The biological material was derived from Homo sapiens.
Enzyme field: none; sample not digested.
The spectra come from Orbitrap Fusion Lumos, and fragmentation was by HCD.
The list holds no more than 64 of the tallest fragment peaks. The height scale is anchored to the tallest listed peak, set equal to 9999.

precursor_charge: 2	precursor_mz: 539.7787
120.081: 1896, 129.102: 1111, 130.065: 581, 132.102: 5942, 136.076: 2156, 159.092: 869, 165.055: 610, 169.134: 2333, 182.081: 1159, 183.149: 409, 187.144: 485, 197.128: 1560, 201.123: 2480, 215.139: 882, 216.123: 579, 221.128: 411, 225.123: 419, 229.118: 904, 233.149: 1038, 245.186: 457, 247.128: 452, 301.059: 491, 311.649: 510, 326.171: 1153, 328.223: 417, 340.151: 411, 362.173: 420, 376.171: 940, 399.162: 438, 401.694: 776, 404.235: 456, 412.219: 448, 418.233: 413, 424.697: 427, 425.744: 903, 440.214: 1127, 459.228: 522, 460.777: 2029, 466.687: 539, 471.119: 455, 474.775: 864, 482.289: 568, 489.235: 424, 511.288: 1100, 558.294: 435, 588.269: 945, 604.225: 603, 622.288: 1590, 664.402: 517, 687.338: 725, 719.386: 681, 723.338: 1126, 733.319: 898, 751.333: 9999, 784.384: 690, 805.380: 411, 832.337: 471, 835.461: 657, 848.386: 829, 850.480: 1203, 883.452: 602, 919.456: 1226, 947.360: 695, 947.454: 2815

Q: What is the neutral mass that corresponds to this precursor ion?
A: That works out to 1077.543 Da: (m/z − 1.00728) × 2.

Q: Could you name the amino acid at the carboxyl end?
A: Leucine or isoleucine, written L/I.

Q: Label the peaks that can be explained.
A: 132.102: y1, 328.223: y3, 362.173: b3, 622.288: b5, 751.333: b6, 848.386: b7, 947.454: b8, 558.294: b5-CH4SO, 687.338: b6-CH4SO, 733.319: b6-H2O, 784.384: b7-CH4SO, 883.452: b8-CH4SO, 723.338: a6, 919.456: a8, 326.171: int(EPV), 459.228: int(PTLM(ox)), 588.269: int(PTLM(ox)E), 136.076: Y immonium

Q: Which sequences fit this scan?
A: YPTLM(ox)EPVL [0.98]

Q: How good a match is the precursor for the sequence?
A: The theoretical m/z is 539.7781, which gives an error of +1.1 ppm.

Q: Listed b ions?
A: b3, b5, b6, b7 and b8.